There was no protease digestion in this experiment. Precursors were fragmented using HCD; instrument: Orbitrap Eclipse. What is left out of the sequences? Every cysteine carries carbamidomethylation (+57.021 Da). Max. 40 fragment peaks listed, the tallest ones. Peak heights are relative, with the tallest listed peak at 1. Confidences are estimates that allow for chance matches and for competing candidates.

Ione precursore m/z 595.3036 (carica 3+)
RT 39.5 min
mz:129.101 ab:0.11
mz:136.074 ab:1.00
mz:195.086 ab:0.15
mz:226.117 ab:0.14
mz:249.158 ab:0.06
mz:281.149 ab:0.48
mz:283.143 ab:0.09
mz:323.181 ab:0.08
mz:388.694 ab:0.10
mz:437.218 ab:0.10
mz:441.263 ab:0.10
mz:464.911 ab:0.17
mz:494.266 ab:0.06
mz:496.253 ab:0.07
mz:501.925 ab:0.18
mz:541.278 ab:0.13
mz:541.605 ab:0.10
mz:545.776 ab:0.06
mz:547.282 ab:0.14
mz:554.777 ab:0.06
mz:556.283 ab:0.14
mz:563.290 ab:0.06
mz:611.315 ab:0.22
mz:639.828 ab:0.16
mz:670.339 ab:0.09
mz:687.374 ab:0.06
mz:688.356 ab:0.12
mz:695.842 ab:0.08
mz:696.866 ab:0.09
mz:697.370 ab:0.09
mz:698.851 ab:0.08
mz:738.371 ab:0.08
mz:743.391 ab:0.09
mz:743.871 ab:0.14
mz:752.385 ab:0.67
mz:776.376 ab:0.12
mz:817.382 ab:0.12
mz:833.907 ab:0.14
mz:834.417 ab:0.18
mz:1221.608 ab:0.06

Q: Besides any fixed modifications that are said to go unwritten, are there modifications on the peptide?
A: Negative.

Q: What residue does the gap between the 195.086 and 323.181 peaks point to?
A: The interval measures 128.095 and matches lysine (K), residue mass 128.095.

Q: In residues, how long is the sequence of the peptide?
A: Number of residues: 15.

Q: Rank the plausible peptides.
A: HGKTTYEKYLGPQYV
Reliability: 99%

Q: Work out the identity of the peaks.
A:
136.074	imm Y
752.385	b13²⁺
281.149	y2
611.315	b10²⁺
639.828	b11²⁺
195.086	b2
833.907	b14²⁺
226.117	internal PQ
743.871	b13-NH3²⁺
688.356	b12²⁺
817.382	b7
743.391	b13-H2O²⁺
670.339	b6-H2O
323.181	b3
554.777	b9²⁺
563.290	y5
1221.608	b10
545.776	b9-H2O²⁺

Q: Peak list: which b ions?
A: b2, b3, b7, b9, b10, b11, b12, b13 and b14.

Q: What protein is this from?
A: Lactotransferrin (LTF, P02788), residues 673 to 687.